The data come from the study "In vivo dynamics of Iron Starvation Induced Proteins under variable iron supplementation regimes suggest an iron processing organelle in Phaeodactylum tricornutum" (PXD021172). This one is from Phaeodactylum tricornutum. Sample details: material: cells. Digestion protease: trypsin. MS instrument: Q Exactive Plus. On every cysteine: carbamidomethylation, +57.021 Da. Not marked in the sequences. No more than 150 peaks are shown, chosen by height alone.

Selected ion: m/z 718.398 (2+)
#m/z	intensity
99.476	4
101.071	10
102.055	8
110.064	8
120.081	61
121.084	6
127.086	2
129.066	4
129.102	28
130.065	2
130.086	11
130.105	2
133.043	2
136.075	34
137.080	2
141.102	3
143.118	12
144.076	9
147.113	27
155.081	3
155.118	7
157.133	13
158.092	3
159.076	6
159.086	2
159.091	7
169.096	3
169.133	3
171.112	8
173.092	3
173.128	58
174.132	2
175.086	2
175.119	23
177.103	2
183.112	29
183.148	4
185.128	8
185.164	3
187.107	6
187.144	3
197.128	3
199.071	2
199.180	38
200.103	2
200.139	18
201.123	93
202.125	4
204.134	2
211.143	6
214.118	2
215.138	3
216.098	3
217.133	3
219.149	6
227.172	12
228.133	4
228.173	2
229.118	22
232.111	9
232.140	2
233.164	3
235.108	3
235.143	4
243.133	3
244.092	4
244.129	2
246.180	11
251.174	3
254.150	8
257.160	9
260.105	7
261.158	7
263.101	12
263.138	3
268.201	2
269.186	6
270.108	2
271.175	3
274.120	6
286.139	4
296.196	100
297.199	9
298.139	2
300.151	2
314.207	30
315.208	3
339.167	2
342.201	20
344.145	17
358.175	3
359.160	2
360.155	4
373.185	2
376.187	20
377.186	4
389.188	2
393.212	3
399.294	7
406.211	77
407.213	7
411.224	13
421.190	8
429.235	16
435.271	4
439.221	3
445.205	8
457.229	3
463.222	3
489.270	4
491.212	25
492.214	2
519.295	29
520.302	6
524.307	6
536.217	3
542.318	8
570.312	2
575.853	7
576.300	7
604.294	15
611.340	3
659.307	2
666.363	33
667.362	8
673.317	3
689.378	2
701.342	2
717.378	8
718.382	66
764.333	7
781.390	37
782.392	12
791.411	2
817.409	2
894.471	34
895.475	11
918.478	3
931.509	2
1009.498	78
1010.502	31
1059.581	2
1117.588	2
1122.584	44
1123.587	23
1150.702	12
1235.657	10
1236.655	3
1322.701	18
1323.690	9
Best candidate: ISLLDIDFICVK - very strong, 99%
Mods: only the fixed ones | Formula: C66H110N14O19S | Intensity explained: 66% | Backbone bonds with an ion: 11 of 11 | Source protein: Carbamoyl-phosphate synthase (glutamine-hydrolyzing) (PTTT1_LOCUS19455, A0A8J9TBH4) | Observed mass: 1434.781 Da | Order taken from the database: none
Annotation: 296.196 (b3-H2O), 201.123 (b2), 1009.498 (y8), 406.211 (y3), 120.081 (Imm-F), 173.128 (a2), 1122.584 (y9), 781.390 (y6), 894.471 (y7), 666.363 (y5), 1010.502 (y8 isotope), 314.207 (b3), 519.295 (y4), 183.112 (b2-H2O), 129.102 (y1-H2O), 147.113 (y1), 491.212 (internal DIDF), 1123.587 (y9 isotope), 229.118 (internal LD), 342.201 (internal LLD), 376.187 (internal IDF), 1322.701 (y11), 344.145 (internal DID), 429.235 (internal SLLD), 263.101 (internal DF), 782.392 (y6 isotope), 130.086 (y1-NH3), 895.475 (y7 isotope), 246.180 (y2), 1235.657 (y10), 232.111 (internal CV-CO), 297.199 (b3-H2O isotope), 421.190 (internal FIC), 542.318 (b5), 667.362 (y5 isotope), 261.158 (internal FI), 407.213 (y3 isotope), 260.105 (internal CV), 524.307 (b5-H2O), 520.302 (y4 isotope), 274.120 (internal IC), 121.084 (Imm-F isotope), 489.270 (internal IDFI), 202.125 (b2 isotope), 457.229 (internal LDID), 536.217 (internal DFIC), 235.108 (internal DF-CO), 315.208 (b3 isotope), 233.164 (internal FI-CO), 1236.655 (y10 isotope), 130.105 (y1-H2O isotope), 133.043 (Imm-C(cam)), 174.132 (a2 isotope), 389.188 (y3-NH3), 492.214 (internal DIDF isotope)